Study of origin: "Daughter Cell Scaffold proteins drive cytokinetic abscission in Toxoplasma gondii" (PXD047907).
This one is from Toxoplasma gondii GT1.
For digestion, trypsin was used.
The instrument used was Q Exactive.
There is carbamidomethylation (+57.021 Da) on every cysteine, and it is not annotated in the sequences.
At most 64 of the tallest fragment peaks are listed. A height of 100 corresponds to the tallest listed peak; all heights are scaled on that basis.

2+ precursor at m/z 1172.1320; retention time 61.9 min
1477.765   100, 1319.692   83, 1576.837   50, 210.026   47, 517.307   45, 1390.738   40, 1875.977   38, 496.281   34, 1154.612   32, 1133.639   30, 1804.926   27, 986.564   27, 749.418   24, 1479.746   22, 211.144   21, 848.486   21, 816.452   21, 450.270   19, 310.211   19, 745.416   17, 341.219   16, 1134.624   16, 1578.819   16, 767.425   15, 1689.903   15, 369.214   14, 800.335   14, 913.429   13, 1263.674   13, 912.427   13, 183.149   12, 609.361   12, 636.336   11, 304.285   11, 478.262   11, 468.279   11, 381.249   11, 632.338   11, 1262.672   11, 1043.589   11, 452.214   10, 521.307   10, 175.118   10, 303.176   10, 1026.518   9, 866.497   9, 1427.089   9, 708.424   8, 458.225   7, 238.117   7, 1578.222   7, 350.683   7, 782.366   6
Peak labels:
175.118  y1 +R
303.176  y2 +Q
517.307  y4 +TL
632.338  y5 +D
745.416  y6 +L
816.452  y7 +A
986.564  y9 +GL
1133.639  y10 +F
1262.672  y11 +E
1319.692  y12 +G
1390.738  y13 +A
1477.765  y14 +S
1576.837  y15 +V
1689.903  y16 +L
1804.926  y17 +D
1875.977  y18 +A
369.214  b4
468.279  b5 +V
767.425  b8 +ADL
866.497  b9 +V
1134.624  y22-H2O++
238.117  b3-H2O
450.270  b5-H2O
521.307  b6-H2O
636.336  b7-H2O
749.418  b8-H2O
848.486  b9-H2O
341.219  a4
183.149  int. PL-CO
211.144  int. PL
310.211  int. PLV
381.249  int. PLVA
458.225  int. DTLQ
609.361  int. PLVADL
1263.674  y11 iso1
Putative IDs:
1. GTPLVADLVSAGEFGLALDTLQR: confident
Modifications: none
Formula: C104H171N27O34
Theoretical neutral mass: 2342.2482 Da
Precursor mass error: +0.5 ppm
Explained intensity: 74%
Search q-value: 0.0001
Observed mass: 2342.249 Da
Order taken from the database: G1-L4, G15-L16, T20-L21